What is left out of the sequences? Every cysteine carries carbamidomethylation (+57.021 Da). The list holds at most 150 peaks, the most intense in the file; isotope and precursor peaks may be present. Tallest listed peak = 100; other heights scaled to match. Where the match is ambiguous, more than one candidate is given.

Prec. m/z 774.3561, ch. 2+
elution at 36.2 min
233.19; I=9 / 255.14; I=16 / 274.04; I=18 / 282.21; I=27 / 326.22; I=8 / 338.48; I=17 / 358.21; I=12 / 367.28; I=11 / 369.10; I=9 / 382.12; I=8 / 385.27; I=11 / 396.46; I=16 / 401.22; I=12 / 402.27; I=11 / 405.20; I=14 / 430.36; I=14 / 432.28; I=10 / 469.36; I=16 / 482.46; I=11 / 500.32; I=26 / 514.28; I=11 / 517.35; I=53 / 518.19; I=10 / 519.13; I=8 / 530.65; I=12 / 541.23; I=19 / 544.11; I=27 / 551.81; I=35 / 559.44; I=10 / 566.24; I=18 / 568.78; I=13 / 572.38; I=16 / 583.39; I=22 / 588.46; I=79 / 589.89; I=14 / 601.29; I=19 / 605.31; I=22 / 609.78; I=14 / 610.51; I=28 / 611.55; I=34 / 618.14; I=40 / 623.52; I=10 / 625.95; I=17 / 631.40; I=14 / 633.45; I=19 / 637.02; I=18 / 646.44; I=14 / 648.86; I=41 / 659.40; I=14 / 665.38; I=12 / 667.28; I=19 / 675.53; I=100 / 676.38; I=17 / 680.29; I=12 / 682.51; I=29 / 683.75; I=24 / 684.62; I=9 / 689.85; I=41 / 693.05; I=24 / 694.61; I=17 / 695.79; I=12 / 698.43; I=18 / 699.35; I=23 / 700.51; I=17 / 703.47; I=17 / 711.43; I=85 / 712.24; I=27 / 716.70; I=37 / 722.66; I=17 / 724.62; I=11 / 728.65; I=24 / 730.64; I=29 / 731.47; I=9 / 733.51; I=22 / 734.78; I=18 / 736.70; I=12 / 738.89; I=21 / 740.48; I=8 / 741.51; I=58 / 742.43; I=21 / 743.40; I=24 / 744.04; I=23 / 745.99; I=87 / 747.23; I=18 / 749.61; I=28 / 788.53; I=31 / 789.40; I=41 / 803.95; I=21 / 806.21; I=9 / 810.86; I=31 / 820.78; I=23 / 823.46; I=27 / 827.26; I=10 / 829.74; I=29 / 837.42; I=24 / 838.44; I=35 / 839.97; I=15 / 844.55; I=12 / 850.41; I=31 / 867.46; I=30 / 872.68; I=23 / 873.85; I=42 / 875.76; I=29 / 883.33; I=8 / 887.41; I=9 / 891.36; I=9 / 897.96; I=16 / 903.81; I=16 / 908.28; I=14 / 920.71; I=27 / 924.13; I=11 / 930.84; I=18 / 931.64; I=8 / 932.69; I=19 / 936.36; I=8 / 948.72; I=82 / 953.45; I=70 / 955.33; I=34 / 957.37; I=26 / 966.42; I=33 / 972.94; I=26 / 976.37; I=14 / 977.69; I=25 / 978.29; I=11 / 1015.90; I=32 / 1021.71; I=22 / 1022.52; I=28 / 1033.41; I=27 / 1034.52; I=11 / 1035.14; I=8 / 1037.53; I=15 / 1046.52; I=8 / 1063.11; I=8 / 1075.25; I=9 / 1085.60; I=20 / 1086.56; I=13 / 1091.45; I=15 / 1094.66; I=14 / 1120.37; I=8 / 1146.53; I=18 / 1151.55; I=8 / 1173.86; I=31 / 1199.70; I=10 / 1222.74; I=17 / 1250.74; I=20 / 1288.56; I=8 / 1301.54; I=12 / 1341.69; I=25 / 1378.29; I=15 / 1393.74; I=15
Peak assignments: 517.35 -> y4 | 675.53 -> y6 +GT | 788.53 -> y7 +I | 948.72 -> y8 +C | 1085.60 -> y9 +H | 1199.70 -> y10 +N | 1146.53 -> b10 | 583.39 -> b5-NH3 | 743.40 -> b6-NH3 | 572.38 -> a5 | 518.19 -> y4 M+1 | 676.38 -> y6 M+1 | 1086.56 -> y9 M+1
Potential peptides:
1. YANNHCIGTDLNR	confident, 99%
PTMs: only the fixed ones
Monoisotopic mass: 1546.6947 Da
Precursor error: +1.9 ppm
Cleavages seen: 7 of 12
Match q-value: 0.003
Organism: Homo sapiens
Cleavage: one end was not made by the enzyme

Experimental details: Source species: Homo sapiens. Sample details: material: blood plasma, immunodepleted of 14 abundant proteins. The peptides result from digestion with trypsin. Which instrument and fragmentation? LTQ Orbitrap Elite and CID. Fragment m/z values are accurate only to about 0.5.